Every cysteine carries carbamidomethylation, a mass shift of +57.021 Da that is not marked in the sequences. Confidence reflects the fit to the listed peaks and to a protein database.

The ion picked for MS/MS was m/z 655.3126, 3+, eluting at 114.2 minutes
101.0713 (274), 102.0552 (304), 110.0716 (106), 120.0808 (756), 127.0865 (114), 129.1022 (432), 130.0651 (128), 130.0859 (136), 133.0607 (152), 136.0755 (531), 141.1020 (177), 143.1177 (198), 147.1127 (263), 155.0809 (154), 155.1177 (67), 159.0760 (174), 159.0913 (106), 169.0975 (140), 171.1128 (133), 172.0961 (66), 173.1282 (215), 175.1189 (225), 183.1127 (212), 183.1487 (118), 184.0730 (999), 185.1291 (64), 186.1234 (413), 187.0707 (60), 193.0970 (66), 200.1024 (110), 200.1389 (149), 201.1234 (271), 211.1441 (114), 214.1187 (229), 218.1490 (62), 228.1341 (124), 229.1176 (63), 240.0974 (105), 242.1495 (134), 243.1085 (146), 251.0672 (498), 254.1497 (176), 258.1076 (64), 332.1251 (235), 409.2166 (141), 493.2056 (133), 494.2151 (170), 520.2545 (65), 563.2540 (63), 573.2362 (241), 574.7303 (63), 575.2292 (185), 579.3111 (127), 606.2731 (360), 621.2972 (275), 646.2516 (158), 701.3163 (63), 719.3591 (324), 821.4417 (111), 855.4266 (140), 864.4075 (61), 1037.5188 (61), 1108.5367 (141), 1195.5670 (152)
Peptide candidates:
* GANLAGADFEDALIGSEDAK (confidence 90%)
Modifications: none; Formula: C83H130N22O33; Error: -0.6 ppm; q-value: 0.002; Precursor neutral mass: 1962.916 Da
Explained peaks:
ion	m/z
y_1	147.1127
y_2	218.1490
y_6	606.2731
y_7	719.3591
b_3	243.1085
y_1-H2O	129.1022
y_1-NH3	130.0859
y_2-H2O	200.1389
y_2-NH3	201.1234
b_5-H2O	409.2166
a_2	101.0713
int(AGA)	200.1024
int(LAG)	242.1495
imm E	102.0552
imm F	120.0808

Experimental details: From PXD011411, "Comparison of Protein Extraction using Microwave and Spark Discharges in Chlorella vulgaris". In terms of species, the sample is from Chlorella vulgaris. Conditions of this sample: material: whole cells; treatment: spark discharge; extract: pellet; time: directly processed. Cleaved with trypsin. The mass spectrometer used was Q Exactive, with HCD as the fragmentation method.